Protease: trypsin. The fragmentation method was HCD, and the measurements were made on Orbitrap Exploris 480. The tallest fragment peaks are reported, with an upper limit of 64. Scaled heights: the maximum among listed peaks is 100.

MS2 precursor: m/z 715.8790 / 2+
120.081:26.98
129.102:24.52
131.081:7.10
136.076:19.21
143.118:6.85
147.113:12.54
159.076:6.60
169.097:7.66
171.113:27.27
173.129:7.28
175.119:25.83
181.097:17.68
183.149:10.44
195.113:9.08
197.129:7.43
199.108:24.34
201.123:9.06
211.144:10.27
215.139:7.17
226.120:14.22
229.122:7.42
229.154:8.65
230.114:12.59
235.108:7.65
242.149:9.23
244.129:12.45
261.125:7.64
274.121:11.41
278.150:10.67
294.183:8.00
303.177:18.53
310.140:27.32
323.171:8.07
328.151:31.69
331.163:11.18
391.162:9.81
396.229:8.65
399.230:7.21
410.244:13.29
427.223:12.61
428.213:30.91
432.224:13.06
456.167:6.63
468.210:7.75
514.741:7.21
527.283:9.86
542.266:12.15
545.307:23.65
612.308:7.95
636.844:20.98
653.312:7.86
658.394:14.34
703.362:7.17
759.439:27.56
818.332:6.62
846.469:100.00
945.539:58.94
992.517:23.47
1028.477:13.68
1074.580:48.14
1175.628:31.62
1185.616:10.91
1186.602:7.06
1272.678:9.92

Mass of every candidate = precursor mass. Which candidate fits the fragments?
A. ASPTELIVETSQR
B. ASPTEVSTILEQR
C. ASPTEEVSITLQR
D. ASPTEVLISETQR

(B)
For the b and y ions, the match counts are 8 for A, 13 for B, 8 for C and 9 for D.

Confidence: 99%
Fragment assignments: y1 +R at 175.119, y2 +Q at 303.177, y3 +E at 432.224, y4 +L at 545.307, y5 +I at 658.394, y6 +T at 759.439, y7 +S at 846.469, y8 +V at 945.539, y9 +E at 1074.580, y10 +T at 1175.628, y11 +P at 1272.678, y11(2+) at 636.844, b2 +AS at 159.076, b5-18 at 468.210, a2 at 131.081, internal PT-28 at 171.113, internal PT-18 at 181.097, internal TI-18 at 197.129, internal PT at 199.108, internal TI at 215.139, internal PTE-18 at 310.140, internal PTE at 328.151